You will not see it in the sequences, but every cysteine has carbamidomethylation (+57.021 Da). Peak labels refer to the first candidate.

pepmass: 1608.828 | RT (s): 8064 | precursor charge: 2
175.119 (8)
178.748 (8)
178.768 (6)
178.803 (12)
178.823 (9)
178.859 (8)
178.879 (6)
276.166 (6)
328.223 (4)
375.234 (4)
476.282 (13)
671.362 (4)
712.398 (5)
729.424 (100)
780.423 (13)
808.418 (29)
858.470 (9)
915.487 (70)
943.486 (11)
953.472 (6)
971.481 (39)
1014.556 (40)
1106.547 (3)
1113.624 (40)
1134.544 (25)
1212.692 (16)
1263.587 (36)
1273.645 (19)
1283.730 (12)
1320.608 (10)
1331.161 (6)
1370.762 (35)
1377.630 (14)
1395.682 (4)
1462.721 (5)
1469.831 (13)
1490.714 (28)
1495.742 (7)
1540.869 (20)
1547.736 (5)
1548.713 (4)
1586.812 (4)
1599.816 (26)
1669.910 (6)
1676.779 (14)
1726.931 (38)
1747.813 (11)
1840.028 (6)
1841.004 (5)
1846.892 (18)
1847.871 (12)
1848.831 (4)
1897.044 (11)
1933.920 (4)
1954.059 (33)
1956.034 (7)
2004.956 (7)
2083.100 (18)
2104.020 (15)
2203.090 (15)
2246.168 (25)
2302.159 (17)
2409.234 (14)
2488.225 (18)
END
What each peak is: y1 = 175.119; y2 = 276.166; y3 = 375.234; y4 = 476.282; y7 = 729.424; y8 = 858.470; y9 = 915.487; y10 = 1014.556; y11 = 1113.624; y12 = 1212.692; y13 = 1283.730; y14 = 1370.762; y15 = 1469.831; y16 = 1540.869; y17 = 1669.910; y18 = 1726.931; y19 = 1840.028; y20 = 1897.044; y21 = 1954.059; y22 = 2083.100; y23 = 2246.168; y24 = 2409.234; y25++ = 1273.645; y26++ = 1331.161; y27++ = 1395.682; y29++ = 1495.742; b3 = 328.223; b6 = 671.362; b7 = 808.418; b8 = 971.481; b9 = 1134.544; b10 = 1263.587; b11 = 1320.608; b12 = 1377.630; b13 = 1490.714; b14 = 1547.736; b15 = 1676.779; b16 = 1747.813; b17 = 1846.892; b18 = 1933.920; b19 = 2004.956; b20 = 2104.020; b21 = 2203.090; b22 = 2302.159; b24 = 2488.225; y7-NH3 = 712.398; b8-H2O = 953.472; a7 = 780.423; a8 = 943.486; a9 = 1106.547; a13 = 1462.721; precursor-H2O++ = 1599.816
First choice: ILTVEDHYYEGGIGEAVSAVVVGEPGVTVTR (high)
PTMs: none
Chemical formula: C143H226N36O48
Monoisotopic mass: 3215.6350 Da
Protein match: Transketolase (Tkt, P50137)
Residues: 556-586
Neutral mass: 3215.641 Da
Residues whose order the peaks leave open: P25-V27

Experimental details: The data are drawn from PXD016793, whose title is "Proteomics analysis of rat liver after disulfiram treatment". Biological source: Rattus norvegicus. The sample: strain: Sprague-Dawley; material: liver; treatment: none (standard diet alone); dose: 0 mg/kg body weight; medium: standard diet; time: 12 weeks. Proteolysis was carried out with trypsin. MS instrument: Q Exactive | fragmentation: HCD.